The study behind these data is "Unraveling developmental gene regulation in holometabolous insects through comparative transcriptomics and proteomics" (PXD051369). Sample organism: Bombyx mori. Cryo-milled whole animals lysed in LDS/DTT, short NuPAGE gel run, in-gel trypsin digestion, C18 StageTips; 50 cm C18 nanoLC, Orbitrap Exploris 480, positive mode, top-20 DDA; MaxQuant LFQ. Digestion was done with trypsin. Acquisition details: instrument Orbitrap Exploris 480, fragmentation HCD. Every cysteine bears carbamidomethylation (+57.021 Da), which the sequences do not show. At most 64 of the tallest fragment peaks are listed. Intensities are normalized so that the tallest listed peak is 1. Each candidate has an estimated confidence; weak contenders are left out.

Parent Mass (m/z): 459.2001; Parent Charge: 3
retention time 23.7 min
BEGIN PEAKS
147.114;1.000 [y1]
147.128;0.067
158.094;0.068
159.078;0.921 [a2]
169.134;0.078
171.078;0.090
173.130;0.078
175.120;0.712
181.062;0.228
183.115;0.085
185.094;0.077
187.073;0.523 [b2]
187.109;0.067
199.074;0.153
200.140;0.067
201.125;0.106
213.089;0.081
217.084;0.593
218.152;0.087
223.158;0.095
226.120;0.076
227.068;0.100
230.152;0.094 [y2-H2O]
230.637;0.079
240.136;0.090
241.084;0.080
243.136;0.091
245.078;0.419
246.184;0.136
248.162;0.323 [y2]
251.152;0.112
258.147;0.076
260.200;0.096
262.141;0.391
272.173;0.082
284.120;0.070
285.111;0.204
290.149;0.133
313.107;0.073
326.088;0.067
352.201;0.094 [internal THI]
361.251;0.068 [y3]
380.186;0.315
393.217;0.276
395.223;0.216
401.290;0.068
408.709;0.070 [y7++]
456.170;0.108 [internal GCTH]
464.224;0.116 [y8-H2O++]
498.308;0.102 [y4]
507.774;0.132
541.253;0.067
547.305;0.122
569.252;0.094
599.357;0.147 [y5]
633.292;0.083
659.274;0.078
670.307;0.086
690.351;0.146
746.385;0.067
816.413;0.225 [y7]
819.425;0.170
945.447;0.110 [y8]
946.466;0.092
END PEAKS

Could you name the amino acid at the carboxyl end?
It is lysine (K).

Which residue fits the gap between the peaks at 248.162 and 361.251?
The two peaks differ by 113.089; this matches leucine or isoleucine (L/I), residue mass 113.084.

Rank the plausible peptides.
GEDEEGCTHITK
Chance of being right: 99%

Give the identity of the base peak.
The identity of the m/z 147.114 peak is y1: the last residue (K), charge 1+.

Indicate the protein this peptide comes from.
Vitellogenin receptor (VgR, E2FLQ4), residues 960 to 971.

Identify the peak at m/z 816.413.
mz=816.413; ion=y7; description=the last 7 residues (GCTHITK), charge 1+

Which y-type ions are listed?
y1, y2, y3, y4, y5, y7 and y8.